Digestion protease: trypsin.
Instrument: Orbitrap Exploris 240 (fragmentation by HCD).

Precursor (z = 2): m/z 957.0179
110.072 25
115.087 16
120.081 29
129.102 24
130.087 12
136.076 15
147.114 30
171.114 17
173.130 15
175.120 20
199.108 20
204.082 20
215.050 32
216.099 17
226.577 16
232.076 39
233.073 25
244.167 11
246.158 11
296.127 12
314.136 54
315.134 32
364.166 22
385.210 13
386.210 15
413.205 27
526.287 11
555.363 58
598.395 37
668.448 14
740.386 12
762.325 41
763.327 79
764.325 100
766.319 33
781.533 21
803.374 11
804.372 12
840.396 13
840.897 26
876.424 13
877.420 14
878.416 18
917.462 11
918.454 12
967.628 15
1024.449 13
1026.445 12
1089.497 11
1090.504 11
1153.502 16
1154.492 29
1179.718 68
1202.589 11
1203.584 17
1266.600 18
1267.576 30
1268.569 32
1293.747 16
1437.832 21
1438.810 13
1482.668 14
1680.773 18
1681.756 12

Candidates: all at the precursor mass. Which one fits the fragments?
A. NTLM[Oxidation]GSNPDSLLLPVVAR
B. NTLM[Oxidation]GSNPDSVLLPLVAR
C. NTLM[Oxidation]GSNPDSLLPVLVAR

The peptide is NTLM[Oxidation]GSNPDSVLLPLVAR (B).

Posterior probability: 99%
Ion assignments: 175.120 = y1, 216.099 = b2, 246.158 = y2, 555.363 = y5, 668.448 = y6, 781.533 = y7, 967.628 = y9, 1179.718 = y11, 1293.747 = y12